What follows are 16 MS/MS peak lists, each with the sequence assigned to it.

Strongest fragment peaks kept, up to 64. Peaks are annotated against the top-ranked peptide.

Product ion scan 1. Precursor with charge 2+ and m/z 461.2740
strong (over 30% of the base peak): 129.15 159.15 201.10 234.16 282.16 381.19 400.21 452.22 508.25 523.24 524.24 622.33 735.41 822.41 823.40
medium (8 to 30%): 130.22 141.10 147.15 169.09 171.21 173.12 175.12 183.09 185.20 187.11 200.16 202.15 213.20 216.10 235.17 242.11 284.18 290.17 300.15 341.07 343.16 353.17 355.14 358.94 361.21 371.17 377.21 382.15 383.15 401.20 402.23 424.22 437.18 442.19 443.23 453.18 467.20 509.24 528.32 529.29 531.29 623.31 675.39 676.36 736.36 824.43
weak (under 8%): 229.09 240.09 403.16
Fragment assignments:
  147.15 y1 +K
  234.16 y2 +S
  381.19 y3 +F
  523.24 y5 +AA
  622.33 y6 +V
  735.41 y7 +L
  822.41 y8 +S
  187.11 b2 +VS
  300.15 b3 +L
  129.15 y1-H2O
  216.10 y2-H2O
  169.09 b2-H2O
  282.16 b3-H2O
  159.15 a2
  382.15 y3 M+1
  524.24 y5 M+1
  623.31 y6 M+1
  736.36 y7 M+1
Leading candidate: VSLVAAFSK (0.99)

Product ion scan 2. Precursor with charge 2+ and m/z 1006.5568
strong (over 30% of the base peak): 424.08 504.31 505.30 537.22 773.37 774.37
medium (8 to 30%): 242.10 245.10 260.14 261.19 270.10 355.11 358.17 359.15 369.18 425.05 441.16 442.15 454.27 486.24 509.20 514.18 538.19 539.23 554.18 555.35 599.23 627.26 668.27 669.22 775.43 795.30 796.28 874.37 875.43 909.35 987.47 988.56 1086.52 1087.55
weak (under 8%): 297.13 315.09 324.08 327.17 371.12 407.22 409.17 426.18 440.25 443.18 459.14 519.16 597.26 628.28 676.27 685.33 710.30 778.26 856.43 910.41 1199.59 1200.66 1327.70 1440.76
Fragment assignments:
  260.14 y2 +IK
  407.22 y3 +F
  504.31 y4 +P
  676.27 y6 +GD
  773.37 y7 +P
  874.37 y8 +T
  987.47 y9 +L
  1086.52 y10 +V
  1199.59 y11 +L
  1327.70 y12 +Q
  1440.76 y13 +L
  315.09 b3 +QGE
  459.14 b5 +GS
  685.33 b7 +LL
  242.10 y2-H2O
  486.24 y4-H2O
  856.43 y8-H2O
  297.13 b3-H2O
  355.11 b4-NH3
  441.16 b5-H2O
  442.15 b5-NH3
  554.18 b6-H2O
  668.27 b7-NH3
  795.30 b8-H2O
  796.28 b8-NH3
  909.35 b9-NH3
  505.30 y4 M+1
  774.37 y7 M+1
  875.43 y8 M+1
  910.41 b9-NH3 M+1
Leading candidate: QGEGSLLQLVLTPGDPFIK (0.99)

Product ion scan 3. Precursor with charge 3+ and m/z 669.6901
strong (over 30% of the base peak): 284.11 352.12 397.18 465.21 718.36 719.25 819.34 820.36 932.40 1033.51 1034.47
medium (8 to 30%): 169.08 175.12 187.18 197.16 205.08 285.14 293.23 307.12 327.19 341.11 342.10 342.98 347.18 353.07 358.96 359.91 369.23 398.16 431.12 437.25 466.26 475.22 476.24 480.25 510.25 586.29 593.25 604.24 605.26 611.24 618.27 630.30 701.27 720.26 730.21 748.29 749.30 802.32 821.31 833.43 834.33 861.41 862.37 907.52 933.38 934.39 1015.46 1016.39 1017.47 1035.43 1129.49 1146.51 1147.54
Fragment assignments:
  175.12 y1 +R
  347.18 y3 +AT
  475.22 y4 +Q
  604.24 y5 +E
  718.36 y6 +N
  819.34 y7 +T
  932.40 y8 +L
  1033.51 y9 +T
  1146.51 y10 +L
  630.30 y11²⁺ +I
  205.08 b2 +FG
  352.12 b3 +F
  465.21 b4 +L
  748.29 b7 +PAD
  861.41 b8 +I
  701.27 y6-NH3
  802.32 y7-NH3
  437.25 a4
  833.43 a8
  353.07 b3 M+1
  476.24 y4 M+1
  719.25 y6 M+1
  862.37 b8 M+1
  933.38 y8 M+1
  1147.54 y10 M+1
Leading candidate: FGFLPADILTLTNEQATR (0.99)

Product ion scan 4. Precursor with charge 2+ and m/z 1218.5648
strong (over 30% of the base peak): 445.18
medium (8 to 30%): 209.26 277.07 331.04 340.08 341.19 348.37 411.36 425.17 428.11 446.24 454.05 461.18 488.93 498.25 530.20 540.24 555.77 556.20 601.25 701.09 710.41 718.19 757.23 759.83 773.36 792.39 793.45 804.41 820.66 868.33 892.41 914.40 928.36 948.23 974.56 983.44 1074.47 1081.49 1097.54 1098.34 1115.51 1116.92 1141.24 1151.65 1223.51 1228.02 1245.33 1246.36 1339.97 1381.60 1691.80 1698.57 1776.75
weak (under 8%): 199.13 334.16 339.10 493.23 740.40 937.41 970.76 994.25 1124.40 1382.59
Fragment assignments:
  348.37 y3 +NSK
  445.18 y4 +P
  792.39 y7 +AFE
  1223.51 y11
  1381.60 y13 +SA
  759.83 y14²⁺ +H
  983.44 y18²⁺
  773.36 b15²⁺
  556.20 y5-H2O
  340.08 b4-H2O
  454.05 b5-NH3
  601.25 b6-NH3
  1124.40 b11-H2O
  446.24 y4 M+1
  1382.59 y13 M+1
Leading candidate: EGNGLFNGEHSAFGQVAFEPNSK (0.90)

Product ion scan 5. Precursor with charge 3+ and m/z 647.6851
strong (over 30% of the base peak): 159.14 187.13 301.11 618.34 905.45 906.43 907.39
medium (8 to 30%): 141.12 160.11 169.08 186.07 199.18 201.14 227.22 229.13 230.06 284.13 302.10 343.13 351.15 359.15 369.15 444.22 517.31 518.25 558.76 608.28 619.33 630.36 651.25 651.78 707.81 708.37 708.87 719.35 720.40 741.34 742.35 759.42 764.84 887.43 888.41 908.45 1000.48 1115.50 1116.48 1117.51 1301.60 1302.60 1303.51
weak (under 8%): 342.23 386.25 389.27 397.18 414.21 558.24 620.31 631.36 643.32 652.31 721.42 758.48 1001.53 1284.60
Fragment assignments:
  389.27 y3 +NKK
  517.31 y5 +GA
  630.36 y6 +L
  758.48 y7 +Q
  1000.48 y9 +NQ
  1115.50 y10 +D
  558.76 y10²⁺
  608.28 y11²⁺ +V
  1301.60 y12 +S
  651.78 y12²⁺
  708.37 y13²⁺ +L
  764.84 y14²⁺ +I
  186.07 b2 +AN
  301.11 b3 +D
  414.21 b4 +I
  1284.60 y12-NH3
  169.08 b2-NH3
  284.13 b3-NH3
  397.18 b4-NH3
  386.25 a4
  741.34 b14²⁺ or y7-NH3
  518.25 y5 M+1
  631.36 y6 M+1
  1001.53 y9 M+1
Leading candidate: ANDIILSVDNQQLGANKK (0.99)

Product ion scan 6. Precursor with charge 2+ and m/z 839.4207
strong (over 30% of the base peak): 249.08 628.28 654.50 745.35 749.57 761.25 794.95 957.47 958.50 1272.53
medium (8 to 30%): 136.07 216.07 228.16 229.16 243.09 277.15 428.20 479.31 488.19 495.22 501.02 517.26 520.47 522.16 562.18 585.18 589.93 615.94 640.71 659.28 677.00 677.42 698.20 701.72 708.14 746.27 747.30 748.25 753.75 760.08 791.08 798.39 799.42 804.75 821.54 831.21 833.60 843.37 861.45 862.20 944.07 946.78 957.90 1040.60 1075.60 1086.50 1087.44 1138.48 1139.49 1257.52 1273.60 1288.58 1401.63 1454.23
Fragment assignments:
  517.26 y4
  745.35 y6 +LD
  957.47 y8 +PD
  479.31 y8²⁺
  1086.50 y9 +E
  1272.53 y11 +GE
  1401.63 y12 +E
  277.15 b2 +YL
  843.37 y7-NH3
  249.08 a2
  746.27 y6 M+1
  1273.60 y11 M+1
Leading candidate: YLEGEEPDLDTLKR (0.90)

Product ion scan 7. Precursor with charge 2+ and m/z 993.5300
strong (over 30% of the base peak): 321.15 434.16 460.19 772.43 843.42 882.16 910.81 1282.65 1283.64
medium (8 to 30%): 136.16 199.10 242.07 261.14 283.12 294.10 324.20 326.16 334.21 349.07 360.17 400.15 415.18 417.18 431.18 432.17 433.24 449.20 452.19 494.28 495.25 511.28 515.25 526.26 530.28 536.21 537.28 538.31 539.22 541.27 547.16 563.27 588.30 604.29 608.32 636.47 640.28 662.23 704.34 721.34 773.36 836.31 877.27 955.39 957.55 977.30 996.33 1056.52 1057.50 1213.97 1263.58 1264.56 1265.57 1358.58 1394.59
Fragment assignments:
  321.15 y3 +SSK
  449.20 y4 +Q
  772.43 y7 +PLL
  843.42 y8 +A
  957.55 y9 +N
  1056.52 y10 +V
  1282.65 y12 +PE
  349.07 b4
  704.34 b7 +LLE
  431.18 y4-H2O
  432.17 y4-NH3
  434.16 a5
  136.16 immonium Y
  1057.50 y10 M+1
  1283.64 y12 M+1
Leading candidate: GAYGLLEPEVNAPLLQSSK (0.90)

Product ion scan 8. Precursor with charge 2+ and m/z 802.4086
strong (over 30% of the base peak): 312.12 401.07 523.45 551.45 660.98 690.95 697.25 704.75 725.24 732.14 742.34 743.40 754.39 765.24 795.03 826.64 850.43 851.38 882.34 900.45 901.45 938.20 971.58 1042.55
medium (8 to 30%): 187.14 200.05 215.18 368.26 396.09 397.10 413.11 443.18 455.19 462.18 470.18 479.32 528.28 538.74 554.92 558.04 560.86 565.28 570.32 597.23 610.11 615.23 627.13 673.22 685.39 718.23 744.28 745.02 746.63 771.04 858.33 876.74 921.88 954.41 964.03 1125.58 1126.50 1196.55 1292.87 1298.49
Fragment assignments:
  742.34 y7
  900.45 y9 +GT
  971.58 y10 +A
  1042.55 y11 +A
  215.18 b2 +TL
  528.28 y5-H2O
  954.41 y10-NH3
  615.23 b6-H2O
  187.14 a2
  743.40 y7 M+1
  901.45 y9 M+1
Leading candidate: TLEAM(ox)AAGTPVVASNR (0.90)

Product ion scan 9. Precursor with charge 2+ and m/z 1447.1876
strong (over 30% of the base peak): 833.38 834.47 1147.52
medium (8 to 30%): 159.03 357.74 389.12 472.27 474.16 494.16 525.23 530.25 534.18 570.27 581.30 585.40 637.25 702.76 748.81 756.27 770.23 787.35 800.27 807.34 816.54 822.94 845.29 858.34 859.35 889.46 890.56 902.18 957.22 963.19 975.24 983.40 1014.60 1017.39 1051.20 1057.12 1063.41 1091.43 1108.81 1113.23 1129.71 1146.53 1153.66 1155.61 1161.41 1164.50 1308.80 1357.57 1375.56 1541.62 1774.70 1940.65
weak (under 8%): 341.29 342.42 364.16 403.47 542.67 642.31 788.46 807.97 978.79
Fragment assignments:
  637.25 y5
  833.38 y7 +PV
  1146.53 y10 +PTD
  858.34 y15²⁺
  474.16 b4
  1357.57 y12-NH3
  1161.41 b10-NH3
  834.47 y7 M+1
Leading candidate: WSEAIADYNQVIELDPTDPVAYNNR (0.90)

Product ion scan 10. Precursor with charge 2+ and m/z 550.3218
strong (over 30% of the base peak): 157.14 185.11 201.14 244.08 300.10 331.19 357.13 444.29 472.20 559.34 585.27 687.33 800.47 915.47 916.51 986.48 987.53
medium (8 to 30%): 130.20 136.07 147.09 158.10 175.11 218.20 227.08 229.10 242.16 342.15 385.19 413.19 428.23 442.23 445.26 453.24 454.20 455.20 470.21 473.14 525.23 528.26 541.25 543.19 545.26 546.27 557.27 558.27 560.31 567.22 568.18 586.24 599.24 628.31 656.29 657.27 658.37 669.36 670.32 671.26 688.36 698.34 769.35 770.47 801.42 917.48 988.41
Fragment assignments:
  147.09 y1 +K
  218.20 y2 +A
  331.19 y3 +L
  444.29 y4 +I
  559.34 y5 +D
  687.33 y6 +Q
  800.47 y7 +L
  915.47 y8 +D
  986.48 y9 +A
  185.11 b2 +IA
  300.10 b3 +D
  413.19 b4 +L
  656.29 b6 +QD
  769.35 b7 +I
  669.36 y6-H2O
  670.32 y6-NH3
  157.14 a2
  385.19 a4
  628.31 a6
  445.26 y4 M+1
  560.31 y5 M+1
  657.27 b6 M+1
  671.26 y6-NH3 M+1
  688.36 y6 M+1
  770.47 b7 M+1
  801.42 y7 M+1
  916.51 y8 M+1
  987.53 y9 M+1
Leading candidate: IADLQDILAK (0.99)

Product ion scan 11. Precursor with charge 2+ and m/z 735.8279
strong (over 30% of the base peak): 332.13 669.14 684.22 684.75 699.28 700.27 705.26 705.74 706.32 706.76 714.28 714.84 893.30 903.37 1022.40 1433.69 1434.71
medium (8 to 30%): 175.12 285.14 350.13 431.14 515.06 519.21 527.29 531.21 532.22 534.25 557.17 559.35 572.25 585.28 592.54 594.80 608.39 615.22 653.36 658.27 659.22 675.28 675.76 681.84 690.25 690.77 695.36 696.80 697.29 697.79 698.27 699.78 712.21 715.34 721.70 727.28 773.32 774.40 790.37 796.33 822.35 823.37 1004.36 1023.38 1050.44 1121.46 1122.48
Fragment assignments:
  175.12 y1 +R
  675.28 y5
  822.35 y6 +F
  893.30 y7 +A
  1022.40 y8 +E
  1121.46 y9 +V
  350.13 b3 +FSD
  796.33 b7
  285.14 y2-H2O
  658.27 y5-NH3
  1004.36 y8-H2O
  332.13 b3-H2O
  431.14 b4-H2O
Leading candidate: FSDVEAFQDEQR (0.90)

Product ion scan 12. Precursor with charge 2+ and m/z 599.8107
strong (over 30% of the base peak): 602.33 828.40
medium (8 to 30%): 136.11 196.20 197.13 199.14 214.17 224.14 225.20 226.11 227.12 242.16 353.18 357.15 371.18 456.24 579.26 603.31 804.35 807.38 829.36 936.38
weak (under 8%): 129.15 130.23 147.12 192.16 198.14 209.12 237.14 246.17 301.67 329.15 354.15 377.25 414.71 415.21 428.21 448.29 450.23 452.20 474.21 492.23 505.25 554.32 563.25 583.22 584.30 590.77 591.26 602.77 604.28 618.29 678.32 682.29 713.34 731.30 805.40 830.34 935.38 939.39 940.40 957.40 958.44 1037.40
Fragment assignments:
  147.12 y1 +K
  246.17 y2 +V
  377.25 y3 +M
  448.29 y4 +A
  505.25 y5 +G
  602.33 y6 +P
  301.67 y6²⁺
  731.30 y7 +E
  828.40 y8 +P
  957.40 y9 +E
  242.16 b2 +QL
  371.18 b3 +E
  129.15 y1-H2O
  713.34 y7-H2O
  357.15 y7-H2O²⁺
  939.39 y9-H2O
  224.14 b2-H2O
  353.18 b3-H2O
  450.23 b4-H2O
  579.26 b5-H2O
  804.35 b8-H2O
  935.38 b9-H2O
  936.38 b9-NH3
  214.17 a2
  829.36 y8 M+1
  958.44 y9 M+1
Leading candidate: QLEPEPGAMVK (0.99)

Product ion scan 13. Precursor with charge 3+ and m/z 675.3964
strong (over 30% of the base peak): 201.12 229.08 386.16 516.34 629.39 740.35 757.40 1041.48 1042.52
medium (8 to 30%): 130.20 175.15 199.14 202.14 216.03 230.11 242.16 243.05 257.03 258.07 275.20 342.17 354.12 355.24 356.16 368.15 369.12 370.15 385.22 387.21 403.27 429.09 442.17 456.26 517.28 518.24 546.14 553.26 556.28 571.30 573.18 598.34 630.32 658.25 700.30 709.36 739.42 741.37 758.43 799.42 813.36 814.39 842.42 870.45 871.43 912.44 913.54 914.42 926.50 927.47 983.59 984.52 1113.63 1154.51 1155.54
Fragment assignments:
  275.20 y2 +QK
  403.27 y3 +Q
  516.34 y4 +L
  629.39 y5 +L
  757.40 y6 +Q
  870.45 y7 +L
  983.59 y8 +L
  842.42 y14²⁺
  229.08 b2 +DL
  342.17 b3 +L
  799.42 b7
  912.44 b8 +L
  1041.48 b9 +E
  1154.51 b10 +L
  258.07 y2-NH3
  385.22 y3-H2O
  386.16 y3-NH3
  739.42 y6-H2O
  740.35 y6-NH3
  201.12 a2
  387.21 y3-NH3 M+1
  630.32 y5 M+1
  758.43 y6 M+1
  1042.52 b9 M+1
Leading candidate: DLLSQNKLELLQLLQQK (0.99)

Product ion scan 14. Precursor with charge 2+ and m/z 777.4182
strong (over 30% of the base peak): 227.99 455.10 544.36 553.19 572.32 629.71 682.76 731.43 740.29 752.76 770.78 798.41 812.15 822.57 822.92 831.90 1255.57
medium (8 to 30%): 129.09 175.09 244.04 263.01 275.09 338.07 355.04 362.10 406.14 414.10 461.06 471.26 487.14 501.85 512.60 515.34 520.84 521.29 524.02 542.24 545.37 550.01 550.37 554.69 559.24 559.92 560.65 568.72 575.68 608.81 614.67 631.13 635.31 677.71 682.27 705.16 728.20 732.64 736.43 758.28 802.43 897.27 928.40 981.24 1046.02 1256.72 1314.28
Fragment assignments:
  175.09 y1 +R
  544.36 y5
  802.43 y7 +EE
  515.34 y9²⁺ +KV
  1255.57 y11 +PE
  227.99 b2 +NL
  414.10 y4-NH3
  635.31 b6-H2O
  1256.72 y11 M+1
Leading candidate: NLAPEKVEEIAQGR (0.90)

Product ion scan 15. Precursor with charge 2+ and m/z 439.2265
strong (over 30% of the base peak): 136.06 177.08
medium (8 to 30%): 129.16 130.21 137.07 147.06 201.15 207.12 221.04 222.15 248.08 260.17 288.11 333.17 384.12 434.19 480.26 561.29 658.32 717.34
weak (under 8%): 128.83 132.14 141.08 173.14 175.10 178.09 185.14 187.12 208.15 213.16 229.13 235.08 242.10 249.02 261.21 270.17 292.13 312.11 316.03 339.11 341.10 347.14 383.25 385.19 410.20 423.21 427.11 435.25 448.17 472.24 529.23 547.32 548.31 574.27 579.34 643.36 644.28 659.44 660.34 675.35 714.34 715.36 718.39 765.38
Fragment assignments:
  147.06 y1 +K
  260.17 y2 +L
  423.21 y3 +Y
  480.26 y4 +G
  643.36 y5 +Y
  235.08 b2 +YA
  129.16 y1-H2O
  207.12 a2
Leading candidate: YAYGYLK (0.99)

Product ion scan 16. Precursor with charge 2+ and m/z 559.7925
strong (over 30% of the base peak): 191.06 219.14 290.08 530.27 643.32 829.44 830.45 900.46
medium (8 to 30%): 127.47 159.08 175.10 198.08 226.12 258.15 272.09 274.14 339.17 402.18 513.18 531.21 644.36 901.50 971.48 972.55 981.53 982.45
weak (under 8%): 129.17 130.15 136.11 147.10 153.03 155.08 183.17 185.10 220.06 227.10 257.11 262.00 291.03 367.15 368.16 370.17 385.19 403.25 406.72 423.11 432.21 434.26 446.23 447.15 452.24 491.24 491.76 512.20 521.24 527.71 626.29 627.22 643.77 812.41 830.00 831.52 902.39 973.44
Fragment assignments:
  175.10 y1 +R
  274.14 y2 +V
  402.18 y3 +Q
  530.27 y4 +Q
  643.32 y5 +L
  829.44 y6 +W
  900.46 y7 +A
  971.48 y8 +A
  219.14 b2 +M(ox)A
  290.08 b3 +A
  257.11 y2-NH3
  385.19 y3-NH3
  513.18 y4-NH3
  626.29 y5-NH3
  812.41 y6-NH3
  272.09 b3-H2O
  191.06 a2
  262.00 a3
  159.08 immonium W
  403.25 y3 M+1
  531.21 y4 M+1
  901.50 y7 M+1
  972.55 y8 M+1
Leading candidate: M(ox)AAWLQQVR (0.99)

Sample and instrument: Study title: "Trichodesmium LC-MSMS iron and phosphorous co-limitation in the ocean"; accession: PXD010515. The sample was prepared from Trichodesmium erythraeum IMS101. Trichodesmium erythraeum IMS101 was grown under replete, iron-limited, phosphorus-limited and Fe/P co-limited conditions. Cell lines had been selected under 380 or 750 ppm CO2 for about 7 years. The study compares label-free proteomes across nutrient and CO2 treatments with three biological replicates each. The sample: strain: IMS101. Proteolytic enzyme: trypsin. MS instrument: Orbitrap Fusion. Fragment m/z values are accurate only to about 0.5.